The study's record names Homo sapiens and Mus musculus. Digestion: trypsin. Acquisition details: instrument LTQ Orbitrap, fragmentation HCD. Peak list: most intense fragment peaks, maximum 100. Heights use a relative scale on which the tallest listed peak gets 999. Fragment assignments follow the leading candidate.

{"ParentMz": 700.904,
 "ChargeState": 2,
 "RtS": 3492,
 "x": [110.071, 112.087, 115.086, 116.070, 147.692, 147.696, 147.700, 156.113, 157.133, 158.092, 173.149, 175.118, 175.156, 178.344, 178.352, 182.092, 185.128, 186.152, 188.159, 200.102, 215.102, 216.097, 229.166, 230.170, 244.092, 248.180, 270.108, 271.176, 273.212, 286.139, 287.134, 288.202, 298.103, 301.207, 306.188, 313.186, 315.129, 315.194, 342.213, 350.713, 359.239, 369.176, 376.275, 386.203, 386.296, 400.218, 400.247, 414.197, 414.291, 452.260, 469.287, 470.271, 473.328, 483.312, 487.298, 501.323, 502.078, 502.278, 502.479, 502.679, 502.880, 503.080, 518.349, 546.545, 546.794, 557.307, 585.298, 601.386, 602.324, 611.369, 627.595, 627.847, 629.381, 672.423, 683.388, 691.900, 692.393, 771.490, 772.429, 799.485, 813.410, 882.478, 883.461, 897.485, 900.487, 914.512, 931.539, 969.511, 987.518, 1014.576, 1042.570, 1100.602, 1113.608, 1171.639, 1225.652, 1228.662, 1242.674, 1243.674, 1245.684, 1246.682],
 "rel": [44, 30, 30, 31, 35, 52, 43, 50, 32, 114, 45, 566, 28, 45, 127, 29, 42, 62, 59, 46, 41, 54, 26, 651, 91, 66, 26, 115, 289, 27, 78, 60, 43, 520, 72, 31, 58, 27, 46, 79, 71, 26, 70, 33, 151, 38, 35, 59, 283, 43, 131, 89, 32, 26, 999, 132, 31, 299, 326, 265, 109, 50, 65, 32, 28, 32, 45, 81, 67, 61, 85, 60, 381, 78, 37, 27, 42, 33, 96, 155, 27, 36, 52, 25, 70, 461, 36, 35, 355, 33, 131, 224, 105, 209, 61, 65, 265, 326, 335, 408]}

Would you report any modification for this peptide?
Yes, modified as follows: a TMT 6/10/11-plex tag on the N-terminus.

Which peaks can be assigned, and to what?
175.118 -> y1; 288.202 -> y2; 359.239 -> y3; 487.298 -> y4; 602.324 -> y5; 772.429 -> y7; 900.487 -> y8; 987.518 -> y9; 1100.602 -> y10; 301.207 -> b1; 414.291 -> b2; 501.323 -> b3; 629.381 -> b4; 799.485 -> b6; 914.512 -> b7; 1042.570 -> b8; 1113.608 -> b9; 158.092 -> y1-NH3; 271.176 -> y2-NH3; 342.213 -> y3-NH3; 469.287 -> y4-H2O; 470.271 -> y4-NH3; 585.298 -> y5-NH3; 882.478 -> y8-H2O; 883.461 -> y8-NH3; 969.511 -> y9-H2O; 483.312 -> b3-H2O; 611.369 -> b4-H2O; 683.388 -> b5-NH3; 897.485 -> b7-NH3; 273.212 -> a1; 386.296 -> a2; 473.328 -> a3; 601.386 -> a4; 771.490 -> a6; 1014.576 -> a8; 691.900 -> parent-H2O^2; 692.393 -> parent-NH3^2; 157.133 -> int(AL-CO); 185.128 -> int(AL); 200.102 -> int(QA); 215.102 -> int(VD); 216.097 -> int(SQ); 244.092 -> int(DQ); 286.139 -> int(AVD); 287.134 -> int(SQA); 313.186 -> int(QAL); 315.129 -> int(DQA); 386.203 -> int(SQAV); 400.218 -> int(ISQA); 414.197 -> int(QAVD); 112.087 -> R-NH3 immonium; 230.170 -> whole tag

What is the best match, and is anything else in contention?
[TMT6plex]-AISQAVDQALR
ID confidence: 0.99
Other candidates: n/a

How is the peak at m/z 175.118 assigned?
The peak at m/z 175.118 comes from y1, that is, the last residue (R), charge 1+.

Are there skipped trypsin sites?
It has none.

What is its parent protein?
Alsin (ALS2, Q96Q42, Homo sapiens), residues 999 to 1009 (not unique: other genes encoding it, 1).

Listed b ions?
b1, b2, b3, b4, b6, b7, b8 and b9.